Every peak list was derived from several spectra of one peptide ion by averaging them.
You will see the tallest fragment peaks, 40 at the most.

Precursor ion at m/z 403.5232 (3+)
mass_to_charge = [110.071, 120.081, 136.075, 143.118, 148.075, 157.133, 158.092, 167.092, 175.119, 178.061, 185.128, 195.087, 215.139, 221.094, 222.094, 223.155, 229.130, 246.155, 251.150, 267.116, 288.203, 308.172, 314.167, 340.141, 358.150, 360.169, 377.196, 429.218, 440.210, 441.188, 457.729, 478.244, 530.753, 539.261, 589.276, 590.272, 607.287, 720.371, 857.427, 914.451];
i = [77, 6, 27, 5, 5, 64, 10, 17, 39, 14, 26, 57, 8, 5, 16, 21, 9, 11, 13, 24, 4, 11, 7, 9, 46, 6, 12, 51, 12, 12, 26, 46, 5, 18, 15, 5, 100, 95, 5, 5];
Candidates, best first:
#1 MYGHIETMAR	confident
Chemical formula: C51H81N15O15S2
Backbone bonds with an ion: 9 of 9
Protein match: NAD(P)H dehydrogenase (quinone) (wrbA, P0A8G6)
Protein positions: 11-20
Taxon: Escherichia coli
Residues the ladder does not order: none
Ion assignments: 607.287 is y5; 720.371 is y6; 110.071 is immonium H; 195.087 is GH internal; 429.218 is y7++; 358.150 is YGH internal; 478.244 is y4; 175.119 is y1; 136.075 is immonium Y; 457.729 is y8++; 267.116 is a2; 223.155 is HI-CO internal; 539.261 is y9++; 167.092 is GH-CO internal; 589.276 is y5-H2O; 251.150 is HI internal; 377.196 is y3; 308.172 is GHI internal; 246.155 is y2; 158.092 is y1-NH3; 229.130 is y2-NH3; 360.169 is y3-NH3; 914.451 is y8; 590.272 is y5-H2O iso1; 857.427 is y7; 221.094 is YG internal

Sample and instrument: This one is from Escherichia coli. Method used for fragmentation: HCD.